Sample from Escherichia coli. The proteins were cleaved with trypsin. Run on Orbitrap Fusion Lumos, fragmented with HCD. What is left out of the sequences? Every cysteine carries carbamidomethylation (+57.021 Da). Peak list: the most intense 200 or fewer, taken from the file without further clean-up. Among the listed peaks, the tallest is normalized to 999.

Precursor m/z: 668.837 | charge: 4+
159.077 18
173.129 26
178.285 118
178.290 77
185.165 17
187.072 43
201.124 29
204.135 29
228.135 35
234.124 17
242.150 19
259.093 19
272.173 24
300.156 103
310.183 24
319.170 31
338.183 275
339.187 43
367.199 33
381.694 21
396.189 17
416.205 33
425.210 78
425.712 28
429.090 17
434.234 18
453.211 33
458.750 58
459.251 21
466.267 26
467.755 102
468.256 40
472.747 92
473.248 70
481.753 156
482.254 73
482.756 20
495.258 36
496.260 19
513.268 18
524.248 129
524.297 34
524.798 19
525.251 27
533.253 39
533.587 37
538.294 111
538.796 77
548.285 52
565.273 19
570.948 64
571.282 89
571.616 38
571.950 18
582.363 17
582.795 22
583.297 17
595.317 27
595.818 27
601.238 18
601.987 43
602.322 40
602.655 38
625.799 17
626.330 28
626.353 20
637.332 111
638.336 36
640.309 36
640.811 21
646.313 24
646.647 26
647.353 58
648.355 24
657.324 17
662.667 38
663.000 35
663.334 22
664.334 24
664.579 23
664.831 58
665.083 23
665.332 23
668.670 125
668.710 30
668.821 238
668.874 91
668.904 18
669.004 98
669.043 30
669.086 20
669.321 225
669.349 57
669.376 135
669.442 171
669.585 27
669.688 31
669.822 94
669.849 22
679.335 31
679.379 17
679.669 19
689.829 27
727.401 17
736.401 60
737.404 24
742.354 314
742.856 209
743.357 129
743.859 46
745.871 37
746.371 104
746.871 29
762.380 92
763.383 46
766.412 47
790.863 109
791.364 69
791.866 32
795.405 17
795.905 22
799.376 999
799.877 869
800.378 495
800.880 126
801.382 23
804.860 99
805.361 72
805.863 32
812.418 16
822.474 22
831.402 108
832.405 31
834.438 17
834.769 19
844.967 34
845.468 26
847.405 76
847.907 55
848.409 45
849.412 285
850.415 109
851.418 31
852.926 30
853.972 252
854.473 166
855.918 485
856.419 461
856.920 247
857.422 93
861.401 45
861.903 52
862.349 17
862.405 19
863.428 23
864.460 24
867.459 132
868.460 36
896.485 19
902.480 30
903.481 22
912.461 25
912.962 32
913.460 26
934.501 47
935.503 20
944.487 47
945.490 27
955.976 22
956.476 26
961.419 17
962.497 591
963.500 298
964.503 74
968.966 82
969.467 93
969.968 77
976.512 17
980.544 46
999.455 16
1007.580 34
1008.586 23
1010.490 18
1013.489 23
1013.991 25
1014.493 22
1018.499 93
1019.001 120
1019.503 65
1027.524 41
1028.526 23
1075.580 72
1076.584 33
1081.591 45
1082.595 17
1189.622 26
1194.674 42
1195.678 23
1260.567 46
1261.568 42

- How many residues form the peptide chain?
  Its length is 22 residues.

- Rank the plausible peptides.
  YRDLVDSLINFGDHYQVLADYR
Certainty: very strong
Competing matches: n/a

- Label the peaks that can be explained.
  173.129	int. SL-CO
201.124	int. SL
228.135	int. IN
319.170	y5(2+)
338.183	y2
339.187	y2 13C
381.694	b6(2+)
416.205	b7-H2O(2+)
425.210	b7(2+)
425.712	b7(2+) 13C
453.211	y3
472.747	b8-H2O(2+)
473.248	b8-H2O(2+) 13C
481.753	b8(2+)
482.254	b8(2+) 13C
482.756	b8(2+) 13C2
524.248	y4
525.251	y4 13C
533.253	y13(3+)
533.587	y13(3+) 13C
538.294	b9(2+)
538.796	b9(2+) 13C
548.285	b4
570.948	y14(3+)
571.282	y14(3+) 13C
571.616	y14(3+) 13C2
571.950	y14(3+) 13C3
582.795	y9(2+)
583.297	y9(2+) 13C
595.317	b10(2+)
595.818	b10(2+) 13C
637.332	y5
638.336	y5 13C
640.309	y10(2+)
640.811	y10(2+) 13C
646.313	b16(3+)
646.647	b16(3+) 13C
647.353	b5
648.355	b5 13C
664.334	parent-H2O(4+)
664.579	parent-NH3(4+)
664.831	parent-NH3(4+) 13C
665.083	parent-NH3(4+) 13C2
665.332	parent-NH3(4+) 13C3
679.335	b17(3+)
679.669	b17(3+) 13C
736.401	y6
737.404	y6 13C
742.354	y12(2+)
742.856	y12(2+) 13C
743.357	y12(2+) 13C2
743.859	y12(2+) 13C3
745.871	b13-H2O(2+)
762.380	b6
763.383	b6 13C
790.863	y13-NH3(2+)
791.364	y13-NH3(2+) 13C
791.866	y13-NH3(2+) 13C2
799.376	y13(2+)
799.877	y13(2+) 13C
800.378	y13(2+) 13C2
800.880	y13(2+) 13C3
831.402	b7-H2O
832.405	b7-H2O 13C
847.405	y14-NH3(2+)
847.907	y14-NH3(2+) 13C
848.409	y14-NH3(2+) 13C2
849.412	b7
850.415	b7 13C
851.418	b7 13C2
855.918	y14(2+)
856.419	y14(2+) 13C
856.920	y14(2+) 13C2
857.422	y14(2+) 13C3
864.460	y7
912.461	y15(2+)
912.962	y15(2+) 13C
913.460	y15(2+) 13C2
934.501	a8
935.503	a8 13C
944.487	b8-H2O
945.490	b8-H2O 13C
955.976	y16(2+)
956.476	y16(2+) 13C
962.497	b8
963.500	b8 13C
964.503	b8 13C2
968.966	b16(2+)
969.467	b16(2+) 13C
969.968	b16(2+) 13C2
1010.490	y8-NH3
1013.489	y17(2+)
1013.991	y17(2+) 13C
1014.493	y17(2+) 13C2
1018.499	b17(2+)
1019.001	b17(2+) 13C
1019.503	b17(2+) 13C2
1027.524	y8
1028.526	y8 13C
1075.580	b9
1076.584	b9 13C
1189.622	b10
Probably mixed in: DAIPTQSVLTITSNVVYGK (3+, m/z 669.37): b2 187.072, y2 204.135, b3 300.156, y3 367.199, y4 466.267, y6 679.379, y7 766.412, b8 812.418, y8 867.459, y9 980.544, y10 1081.591, y11 1194.674